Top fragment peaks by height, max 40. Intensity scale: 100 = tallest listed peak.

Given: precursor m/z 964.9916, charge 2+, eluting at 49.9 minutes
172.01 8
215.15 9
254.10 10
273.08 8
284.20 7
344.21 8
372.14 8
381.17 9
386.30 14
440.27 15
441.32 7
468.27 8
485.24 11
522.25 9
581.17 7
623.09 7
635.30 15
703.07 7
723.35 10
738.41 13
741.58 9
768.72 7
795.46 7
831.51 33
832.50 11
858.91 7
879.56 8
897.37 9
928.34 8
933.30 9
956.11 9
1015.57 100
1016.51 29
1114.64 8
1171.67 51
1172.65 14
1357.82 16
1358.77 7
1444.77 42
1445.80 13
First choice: LTGNVSWGVPSPVLEDMK - 99%
Chemical formula: C86H137N21O27S
Monoisotopic mass: 1927.9713 Da
Intensity explained: 71%
Bond coverage: 10 of 17
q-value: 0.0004
Protein: tRNA synthetase class I (M) (Ccel_0205, B8I512)
Location: 332-349
Organism: Ruminiclostridium cellulolyticum
Order taken from the database: L1-T2, G3-N4, P10-S11, P12-V13, E15-K18
Peak assignments: [(215.15, "b2"), (254.10, "b3-H2O"), (386.30, "b4"), (468.27, "b5-NH3"), (485.24, "b5"), (522.25, "y4"), (635.30, "y5"), (723.35, "y13^2"), (831.51, "y7"), (832.50, "y7 iso1"), (956.11, "precursor-H2O^2"), (1015.57, "y9"), (1016.51, "y9 iso1"), (1114.64, "y10"), (1171.67, "y11"), (1172.65, "y11 iso1"), (1357.82, "y12"), (1358.77, "y12 iso1"), (1444.77, "y13"), (1445.80, "y13 iso1")]

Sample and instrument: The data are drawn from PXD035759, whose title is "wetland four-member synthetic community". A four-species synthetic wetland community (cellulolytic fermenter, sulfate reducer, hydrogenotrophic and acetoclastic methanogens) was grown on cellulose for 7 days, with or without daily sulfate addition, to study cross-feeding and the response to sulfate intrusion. Recorded for this sample: organism: Ruminiclostridium cellulolyticum + Desulfovibrio vulgaris + Methanospirillum hungatei + Methanosaeta concilii; strain: H10 + Hildenborough + JF-1 + GP6; material: cells (quad-culture cell pellet); medium: modified VM medium with 10 g/L cellulose. Protease for the digest: trypsin. Instrument: LTQ Orbitrap Elite, HCD. MS2 resolution: low (0.5 m/z tolerance).